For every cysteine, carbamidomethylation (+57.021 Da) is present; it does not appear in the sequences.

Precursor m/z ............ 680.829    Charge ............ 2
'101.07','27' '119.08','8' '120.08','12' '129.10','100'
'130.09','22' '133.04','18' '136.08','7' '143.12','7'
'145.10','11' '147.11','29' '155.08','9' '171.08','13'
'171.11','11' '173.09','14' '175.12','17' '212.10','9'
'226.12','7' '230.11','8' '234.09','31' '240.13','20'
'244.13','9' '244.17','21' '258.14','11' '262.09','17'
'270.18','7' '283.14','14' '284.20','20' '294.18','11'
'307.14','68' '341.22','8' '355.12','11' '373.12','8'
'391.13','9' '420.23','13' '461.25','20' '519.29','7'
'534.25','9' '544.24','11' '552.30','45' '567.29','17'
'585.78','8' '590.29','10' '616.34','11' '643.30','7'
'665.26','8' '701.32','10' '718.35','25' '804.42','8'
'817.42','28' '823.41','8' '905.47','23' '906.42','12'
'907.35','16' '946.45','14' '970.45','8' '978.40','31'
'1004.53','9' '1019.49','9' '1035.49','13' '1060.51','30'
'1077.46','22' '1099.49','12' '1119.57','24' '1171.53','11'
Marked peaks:
y1: 147.11
y3: 461.25
y4: 590.29
y5: 718.35
y6: 817.42
y7: 946.45
y8: 1060.51
b2: 173.09
b5: 544.24
b6: 643.30
y1-18: 129.10
y1-17: 130.09
y2-17: 258.14
y5-17: 701.32
y9-17: 1171.53
y9-18^2: 585.78
b2-18: 155.08
b3-18: 283.14
a2: 145.10
immonium Q: 101.07
Best hit: ATQNEVQEWQK (99%)
Modified residues: none
Chemical formula: C58H89N17O21
Monoisotopic mass: 1359.6419 Da
Bonds covered: 8 of 10
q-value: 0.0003
Residues the ladder does not order: A1-T2, W9-Q10

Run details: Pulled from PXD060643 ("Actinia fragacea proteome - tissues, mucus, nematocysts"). Derived from Actinia fragacea. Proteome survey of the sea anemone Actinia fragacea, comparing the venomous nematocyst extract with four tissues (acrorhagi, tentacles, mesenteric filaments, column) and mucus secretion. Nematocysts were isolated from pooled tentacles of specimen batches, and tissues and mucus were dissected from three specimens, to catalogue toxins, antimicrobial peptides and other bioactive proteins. SDT lysis with sonication (tissues homogenised), FASP with trypsin digestion, C18 desalting; nano-LC-MS/MS on PepMap C18 column, Q Exactive HF, positive mode, data-dependent top-15 acquisition. Conditions of this sample: material: nematocysts; extract: SDT buffer protein extract, trypsin digest. Protease used: trypsin. Data acquired on Q Exactive HF.